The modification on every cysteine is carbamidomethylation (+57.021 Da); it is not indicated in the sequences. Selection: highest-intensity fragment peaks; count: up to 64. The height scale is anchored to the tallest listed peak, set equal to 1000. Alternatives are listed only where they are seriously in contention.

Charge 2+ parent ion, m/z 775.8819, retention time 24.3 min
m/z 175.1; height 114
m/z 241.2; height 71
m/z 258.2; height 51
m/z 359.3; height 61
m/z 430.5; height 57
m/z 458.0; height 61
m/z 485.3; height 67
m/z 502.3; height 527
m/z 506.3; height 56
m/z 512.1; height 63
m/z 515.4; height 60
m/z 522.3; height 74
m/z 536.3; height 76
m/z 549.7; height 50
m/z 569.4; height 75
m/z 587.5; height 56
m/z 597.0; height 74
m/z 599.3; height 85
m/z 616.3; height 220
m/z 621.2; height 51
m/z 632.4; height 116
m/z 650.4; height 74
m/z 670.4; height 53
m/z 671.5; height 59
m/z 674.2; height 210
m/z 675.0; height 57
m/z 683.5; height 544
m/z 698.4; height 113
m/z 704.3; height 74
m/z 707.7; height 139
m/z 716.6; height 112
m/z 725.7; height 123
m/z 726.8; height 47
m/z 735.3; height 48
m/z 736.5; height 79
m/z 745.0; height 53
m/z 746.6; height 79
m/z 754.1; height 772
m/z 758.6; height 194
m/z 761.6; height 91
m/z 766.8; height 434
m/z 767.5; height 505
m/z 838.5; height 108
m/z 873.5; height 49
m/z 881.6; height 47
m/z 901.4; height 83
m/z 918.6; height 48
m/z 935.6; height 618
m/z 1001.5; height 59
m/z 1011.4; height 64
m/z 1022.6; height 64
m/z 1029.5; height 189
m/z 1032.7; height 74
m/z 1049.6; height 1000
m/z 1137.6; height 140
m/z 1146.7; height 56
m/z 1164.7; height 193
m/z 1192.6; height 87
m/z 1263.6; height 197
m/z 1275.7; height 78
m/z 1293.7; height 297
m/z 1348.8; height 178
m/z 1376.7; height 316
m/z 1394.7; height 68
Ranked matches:
  TREDNPSTQYALR (99%)
Modifications: none
Monoisotopic mass: 1549.7485 Da
Precursor error: +0.5 ppm
Share of listed intensity explained: 57%
Backbone bonds with an ion: 11 of 12
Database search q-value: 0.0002
Stretches of unproven order: S7-T8
Peak assignments: 175.1 y1, 241.2 b2-NH3, 258.2 b2, 485.3 b4-NH3, 502.3 b4, 522.3 y4, 599.3 b5-NH3, 616.3 b5, 632.4 y5-H2O, 650.4 y5, 716.6 y12-H2O++, 725.7 y12++, 766.8 prec-H2O++, 838.5 y7, 873.5 a8, 901.4 b8, 918.6 y8-NH3, 935.6 y8, 1001.5 a9, 1029.5 b9, 1049.6 y9, 1146.7 y10-H2O, 1164.7 y10, 1192.6 b10, 1263.6 b11, 1275.7 y11-H2O, 1293.7 y11, 1348.8 a12, 1376.7 b12

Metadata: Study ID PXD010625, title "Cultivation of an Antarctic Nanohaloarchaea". The sample: run type: fraction series; organism: Candidatus Nanohaloarchaeum antarcticus with Halorubrum lacusprofundi (enrichment co-culture); material: cells (whole cell protein extract); extract: SDS-PAGE gel slice, in-gel trypsin digest; fraction: gel slice 95-175 kDa. The digesting enzyme was trypsin. Source instrument: Orbitrap Fusion Lumos. Fragment masses are of low resolution, good to about 0.5 m/z.